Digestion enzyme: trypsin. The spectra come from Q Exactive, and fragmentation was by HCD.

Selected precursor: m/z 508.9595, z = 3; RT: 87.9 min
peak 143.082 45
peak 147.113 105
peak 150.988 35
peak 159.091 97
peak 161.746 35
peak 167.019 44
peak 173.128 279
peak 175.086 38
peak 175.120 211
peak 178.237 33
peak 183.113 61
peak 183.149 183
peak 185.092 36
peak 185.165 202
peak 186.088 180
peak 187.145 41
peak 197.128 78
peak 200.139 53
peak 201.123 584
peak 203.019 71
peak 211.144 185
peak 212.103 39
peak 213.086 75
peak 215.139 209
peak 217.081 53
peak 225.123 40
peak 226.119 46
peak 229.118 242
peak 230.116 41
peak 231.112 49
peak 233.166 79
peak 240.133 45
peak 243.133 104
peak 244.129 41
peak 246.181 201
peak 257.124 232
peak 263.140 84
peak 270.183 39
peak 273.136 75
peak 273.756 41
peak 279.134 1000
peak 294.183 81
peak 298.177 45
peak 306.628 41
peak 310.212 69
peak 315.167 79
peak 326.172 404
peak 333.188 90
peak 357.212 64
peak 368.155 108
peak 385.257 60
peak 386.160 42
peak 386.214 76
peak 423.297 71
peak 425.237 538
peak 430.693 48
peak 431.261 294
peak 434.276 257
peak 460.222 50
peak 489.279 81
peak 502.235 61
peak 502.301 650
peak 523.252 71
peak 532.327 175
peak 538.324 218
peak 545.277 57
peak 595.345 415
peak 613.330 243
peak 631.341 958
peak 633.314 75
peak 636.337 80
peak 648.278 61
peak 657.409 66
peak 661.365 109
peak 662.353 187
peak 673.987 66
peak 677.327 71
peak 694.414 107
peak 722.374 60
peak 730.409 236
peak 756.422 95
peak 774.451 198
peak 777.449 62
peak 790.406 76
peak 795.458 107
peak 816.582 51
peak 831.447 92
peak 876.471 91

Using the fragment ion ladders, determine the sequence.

The precursor's neutral mass is 1523.857 Da, given m/z 508.9595 and charge 3+.

y series read C-terminus first; origin at water plus a proton (19.018):
y1 147.113: +128.095 = K
y2 246.181: +99.068 = V
y4 431.261: +185.080 = a gap consistent with A + N, or G + Q
y5 502.301: +71.040 = A
y6 631.341: +129.040 = E
y7 730.409: +99.068 = V
Last y -> MH+ (whole peptide): 794.45 = a gap of unknown composition

b series | from N-terminus | start H+ (1.007):
b2 213.086: +212.079 = a gap consistent with D + P
b3 326.172: +113.086 = L/I
b4 425.237: +99.065 = V
b5 538.324: +113.087 = L/I
b6 595.345: +57.021 = G
b7 694.414: +99.069 = V
b8 795.458: +101.044 = T

From these steps alone: [212.079]LVLGVTVEA[185.080]VK. L is written for L/I.

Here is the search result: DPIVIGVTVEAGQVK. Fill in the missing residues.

DP weighs 212.080, for the gap of 212.079.
GQ weighs 185.080, for the gap of 185.080.
Total: 1523.856 Da calculated, 1523.857 Da from the precursor.

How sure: high, 99%
Annotated peaks: 147.113 y1; 185.092 a2; 213.086 b2; 246.181 y2; 257.124 AGQ internal; 270.183 VIG internal; 298.177 a3; 310.212 PIV internal; 326.172 b3; 357.212 y3-NH3; 423.297 PIVI internal; 425.237 b4; 431.261 y4; 502.301 y5; 538.324 b5; 595.345 b6; 613.330 y6-H2O; 631.341 y6; 694.414 b7; 730.409 y7; 777.449 b8-H2O; 795.458 b8